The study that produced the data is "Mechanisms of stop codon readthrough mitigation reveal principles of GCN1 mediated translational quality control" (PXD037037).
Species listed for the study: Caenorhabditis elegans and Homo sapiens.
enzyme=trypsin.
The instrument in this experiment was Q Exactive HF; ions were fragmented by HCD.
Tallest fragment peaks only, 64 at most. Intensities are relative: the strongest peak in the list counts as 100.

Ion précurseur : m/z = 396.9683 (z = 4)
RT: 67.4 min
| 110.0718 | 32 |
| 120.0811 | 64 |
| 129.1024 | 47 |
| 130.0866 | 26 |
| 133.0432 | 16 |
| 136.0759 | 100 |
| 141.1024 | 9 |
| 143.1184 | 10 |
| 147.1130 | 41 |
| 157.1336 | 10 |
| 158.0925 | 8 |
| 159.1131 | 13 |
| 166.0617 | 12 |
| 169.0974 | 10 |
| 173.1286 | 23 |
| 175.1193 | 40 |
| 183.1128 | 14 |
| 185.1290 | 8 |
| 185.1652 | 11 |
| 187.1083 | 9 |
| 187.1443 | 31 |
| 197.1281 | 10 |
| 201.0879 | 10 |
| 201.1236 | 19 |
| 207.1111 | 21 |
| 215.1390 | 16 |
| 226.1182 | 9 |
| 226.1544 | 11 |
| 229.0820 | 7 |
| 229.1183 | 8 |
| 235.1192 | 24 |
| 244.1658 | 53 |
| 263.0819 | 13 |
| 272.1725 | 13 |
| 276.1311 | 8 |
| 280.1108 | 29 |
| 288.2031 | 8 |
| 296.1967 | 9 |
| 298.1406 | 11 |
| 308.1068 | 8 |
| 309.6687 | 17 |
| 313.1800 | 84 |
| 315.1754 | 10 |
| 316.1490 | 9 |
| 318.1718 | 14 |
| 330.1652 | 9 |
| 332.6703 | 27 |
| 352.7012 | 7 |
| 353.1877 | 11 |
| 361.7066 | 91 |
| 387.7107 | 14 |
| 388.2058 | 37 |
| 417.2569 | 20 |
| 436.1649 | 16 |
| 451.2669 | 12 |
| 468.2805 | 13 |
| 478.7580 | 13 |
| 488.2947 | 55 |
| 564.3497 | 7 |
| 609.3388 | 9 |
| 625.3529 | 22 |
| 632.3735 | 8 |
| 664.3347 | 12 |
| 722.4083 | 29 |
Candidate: VTLDSLYAPHAGK[Carbamidomethyl]R - medium
What each peak is:
| 110.0718 | 32 | H immonium
| 120.0811 | 64 | n/a
| 129.1024 | 47 | n/a
| 130.0866 | 26 | n/a
| 133.0432 | 16 | n/a
| 136.0759 | 100 | Y immonium
| 141.1024 | 9 | int(AP-CO)
| 143.1184 | 10 | n/a
| 147.1130 | 41 | n/a
| 157.1336 | 10 | n/a
| 158.0925 | 8 | y1-NH3
| 159.1131 | 13 | n/a
| 166.0617 | 12 | n/a
| 169.0974 | 10 | int(AP)
| 173.1286 | 23 | a2
| 175.1193 | 40 | y1
| 183.1128 | 14 | b2-H2O
| 185.1290 | 8 | n/a
| 185.1652 | 11 | n/a
| 187.1083 | 9 | n/a
| 187.1443 | 31 | int(TL-CO)
| 197.1281 | 10 | int(TL-H2O)
| 201.0879 | 10 | n/a
| 201.1236 | 19 | b2
| 207.1111 | 21 | n/a
| 215.1390 | 16 | int(TL)
| 226.1182 | 9 | n/a
| 226.1544 | 11 | n/a
| 229.0820 | 7 | n/a
| 229.1183 | 8 | int(LD)
| 235.1192 | 24 | int(PH)
| 244.1658 | 53 | n/a
| 263.0819 | 13 | n/a
| 272.1725 | 13 | n/a
| 276.1311 | 8 | n/a
| 280.1108 | 29 | n/a
| 288.2031 | 8 | n/a
| 296.1967 | 9 | b3-H2O
| 298.1406 | 11 | int(LDS-H2O)
| 308.1068 | 8 | n/a
| 309.6687 | 17 | n/a
| 313.1800 | 84 | y5(2+)
| 315.1754 | 10 | n/a
| 316.1490 | 9 | int(LDS)
| 318.1718 | 14 | n/a
| 330.1652 | 9 | int(TLD)
| 332.6703 | 27 | n/a
| 352.7012 | 7 | n/a
| 353.1877 | 11 | n/a
| 361.7066 | 91 | y6(2+)
| 387.7107 | 14 | n/a
| 388.2058 | 37 | n/a
| 417.2569 | 20 | y3
| 436.1649 | 16 | n/a
| 451.2669 | 12 | n/a
| 468.2805 | 13 | n/a
| 478.7580 | 13 | y8(2+)
| 488.2947 | 55 | y4
| 564.3497 | 7 | n/a
| 609.3388 | 9 | n/a
| 625.3529 | 22 | y5
| 632.3735 | 8 | n/a
| 664.3347 | 12 | n/a
| 722.4083 | 29 | y6